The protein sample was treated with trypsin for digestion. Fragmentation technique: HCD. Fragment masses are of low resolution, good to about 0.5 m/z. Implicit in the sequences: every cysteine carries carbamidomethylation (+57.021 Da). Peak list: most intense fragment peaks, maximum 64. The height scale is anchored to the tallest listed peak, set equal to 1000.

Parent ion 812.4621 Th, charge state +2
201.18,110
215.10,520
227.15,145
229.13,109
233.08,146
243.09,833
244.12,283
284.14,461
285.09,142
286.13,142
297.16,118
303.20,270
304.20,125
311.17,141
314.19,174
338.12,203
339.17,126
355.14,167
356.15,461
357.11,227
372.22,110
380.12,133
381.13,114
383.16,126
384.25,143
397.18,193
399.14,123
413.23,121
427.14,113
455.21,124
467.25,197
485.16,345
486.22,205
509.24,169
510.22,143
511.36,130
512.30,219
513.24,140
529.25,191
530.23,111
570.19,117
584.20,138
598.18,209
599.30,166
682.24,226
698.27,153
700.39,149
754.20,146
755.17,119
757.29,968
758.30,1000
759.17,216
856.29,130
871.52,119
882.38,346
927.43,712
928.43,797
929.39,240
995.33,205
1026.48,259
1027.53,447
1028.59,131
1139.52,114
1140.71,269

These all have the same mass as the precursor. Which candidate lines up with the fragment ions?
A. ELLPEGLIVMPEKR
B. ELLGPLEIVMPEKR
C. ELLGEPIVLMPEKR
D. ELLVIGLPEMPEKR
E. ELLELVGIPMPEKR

Option: E; peptide: ELLELVGIPMPEKR. b and y ions with a match: 5 for A, 7 for B, 5 for C, 5 for D and 12 for E.

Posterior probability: 99%
Ion assignments:
mz,ion
215.10,a2
243.09,b2
303.20,y2
338.12,b3-H2O
356.15,b3
467.25,b4-H2O
485.16,b4
529.25,y4
570.19,a5 or y10++
598.18,b5
757.29,y6
927.43,y8
1026.48,y9
1139.52,y10